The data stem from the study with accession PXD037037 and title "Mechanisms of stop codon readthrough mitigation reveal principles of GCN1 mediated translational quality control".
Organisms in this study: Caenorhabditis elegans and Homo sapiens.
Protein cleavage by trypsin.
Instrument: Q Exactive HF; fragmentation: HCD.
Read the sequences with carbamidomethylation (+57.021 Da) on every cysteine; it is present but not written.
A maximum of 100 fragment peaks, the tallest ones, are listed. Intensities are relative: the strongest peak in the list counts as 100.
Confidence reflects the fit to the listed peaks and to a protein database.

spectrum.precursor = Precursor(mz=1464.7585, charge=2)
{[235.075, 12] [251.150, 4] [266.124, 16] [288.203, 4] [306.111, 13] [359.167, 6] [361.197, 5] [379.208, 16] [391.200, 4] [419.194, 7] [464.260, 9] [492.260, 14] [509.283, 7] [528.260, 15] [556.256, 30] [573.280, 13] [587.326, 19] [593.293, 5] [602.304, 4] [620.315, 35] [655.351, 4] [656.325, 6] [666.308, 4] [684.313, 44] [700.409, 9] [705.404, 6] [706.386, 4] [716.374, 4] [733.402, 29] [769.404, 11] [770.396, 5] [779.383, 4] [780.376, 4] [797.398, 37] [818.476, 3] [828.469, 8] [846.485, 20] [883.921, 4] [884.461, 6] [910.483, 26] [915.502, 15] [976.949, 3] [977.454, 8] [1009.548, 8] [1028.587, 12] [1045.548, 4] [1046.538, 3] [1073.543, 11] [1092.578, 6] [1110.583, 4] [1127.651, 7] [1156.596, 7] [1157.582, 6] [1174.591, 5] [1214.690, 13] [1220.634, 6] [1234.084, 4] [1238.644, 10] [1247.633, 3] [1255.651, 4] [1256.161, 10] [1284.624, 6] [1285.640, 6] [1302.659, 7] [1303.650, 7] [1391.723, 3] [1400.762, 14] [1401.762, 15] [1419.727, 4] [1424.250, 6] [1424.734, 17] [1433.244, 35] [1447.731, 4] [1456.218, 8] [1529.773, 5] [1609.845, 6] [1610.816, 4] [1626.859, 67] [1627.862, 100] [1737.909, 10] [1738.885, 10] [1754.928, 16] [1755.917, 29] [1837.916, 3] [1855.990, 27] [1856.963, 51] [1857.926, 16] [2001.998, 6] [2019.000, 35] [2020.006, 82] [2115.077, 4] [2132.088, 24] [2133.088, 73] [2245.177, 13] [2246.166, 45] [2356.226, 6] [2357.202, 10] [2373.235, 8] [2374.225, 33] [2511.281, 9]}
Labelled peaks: 288.20: y2 +LR, 587.33: y5 +GNQ, 700.41: y6 +I, 828.47: y7 +Q, 915.50: y8 +S, 1028.59: y9 +L, 1127.65: y10 +V, 1214.69: y11 +S, 1400.76: y12 +W, 1626.86: y14 +PE, 1754.93: y15 +Q, 2132.09: y18 +IYT, 2245.18: y19 +I, 2373.24: y20 +Q, 1255.65: y21++ +H, 235.08: b2 +M[Oxidation]S, 306.11: b3 +A, 419.19: b4 +L, 556.26: b5 +H, 684.31: b6 +Q, 797.40: b7 +I, 910.48: b8 +I, 1073.54: b9 +Y, 1174.59: b10 +T, 1302.66: b11 +Q, 1609.85: y14-NH3, 1737.91: y15-NH3, 2002.00: y17-NH3, 2115.08: y18-NH3, 2356.23: y20-NH3, 492.26: b5-CH4SO, 620.32: b6-CH4SO, 666.31: b6-H2O, 733.40: b7-CH4SO, 779.38: b7-H2O, 780.38: b7-NH3, 846.49: b8-CH4SO, 1009.55: b9-CH4SO, 1238.64: b11-CH4SO, 391.20: a4, 528.26: a5, 769.40: a7, 1045.55: a9, 379.21: internal-LHQ, 1256.16: y21++ isotope, 1401.76: y12 isotope, 1627.86: y14 isotope, 1755.92: y15 isotope
Rank 1: M[Oxidation]SALHQIIYTQPEWSVLSQIGNQLR
Chance of being right: 99%
Modified residues: oxidation on M1; Precursor error: +2.1 ppm; Intensity explained: 54%; Bonds covered: 19 of 24; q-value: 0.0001; From protein: Vitellogenin-6 (vit-6, P18948); Position in protein: 606-630; Protein's organism: Caenorhabditis elegans; Observed mass: 2927.502 Da; Residues the ladder does not order: M1-S2, P12-E13, G21-Q23, L24-R25